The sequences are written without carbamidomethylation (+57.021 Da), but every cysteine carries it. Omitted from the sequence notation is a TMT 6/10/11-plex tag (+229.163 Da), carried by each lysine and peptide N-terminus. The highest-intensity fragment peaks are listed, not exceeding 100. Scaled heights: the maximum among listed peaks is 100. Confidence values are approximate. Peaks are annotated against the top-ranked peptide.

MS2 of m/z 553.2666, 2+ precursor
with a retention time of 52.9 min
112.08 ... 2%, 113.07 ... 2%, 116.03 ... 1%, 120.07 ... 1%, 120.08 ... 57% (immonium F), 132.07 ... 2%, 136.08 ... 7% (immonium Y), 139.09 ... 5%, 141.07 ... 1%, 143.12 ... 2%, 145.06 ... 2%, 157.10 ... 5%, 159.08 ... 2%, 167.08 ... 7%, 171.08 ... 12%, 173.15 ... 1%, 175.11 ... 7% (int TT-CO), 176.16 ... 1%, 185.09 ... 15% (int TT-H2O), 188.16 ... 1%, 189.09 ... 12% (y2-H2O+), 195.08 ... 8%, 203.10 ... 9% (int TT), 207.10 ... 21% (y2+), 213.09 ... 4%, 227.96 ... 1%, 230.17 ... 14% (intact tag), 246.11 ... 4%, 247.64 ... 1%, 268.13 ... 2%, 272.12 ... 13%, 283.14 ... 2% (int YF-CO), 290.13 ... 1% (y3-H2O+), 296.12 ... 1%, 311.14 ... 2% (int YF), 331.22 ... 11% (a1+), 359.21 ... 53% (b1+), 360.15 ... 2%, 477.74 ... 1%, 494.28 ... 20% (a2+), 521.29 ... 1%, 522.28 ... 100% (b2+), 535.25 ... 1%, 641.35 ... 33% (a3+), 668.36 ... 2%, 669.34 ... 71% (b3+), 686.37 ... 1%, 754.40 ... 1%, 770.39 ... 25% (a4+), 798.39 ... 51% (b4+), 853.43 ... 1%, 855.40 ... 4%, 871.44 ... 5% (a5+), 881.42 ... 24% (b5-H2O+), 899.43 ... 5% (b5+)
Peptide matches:
1. EYFETTS (confident, 98%)
Modifications: only the fixed ones
Calculated mass: 1104.5178 Da
Precursor mass error: +0.8 ppm
Share of listed intensity explained: 85%
Bonds covered: 5 of 6
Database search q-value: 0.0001

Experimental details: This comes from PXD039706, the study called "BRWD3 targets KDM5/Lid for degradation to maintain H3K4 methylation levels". Sample source (organism): Drosophila melanogaster. Sample conditions: material: embryos; time: 18-24 h after egg laying; extract: anti-HA immunoprecipitation; mixed conditions: BRWD3-HA IP and Oregon-R control IP, 3 replicates each. Proteins were digested with trypsin. MS/MS on Orbitrap Fusion, fragmentation by HCD.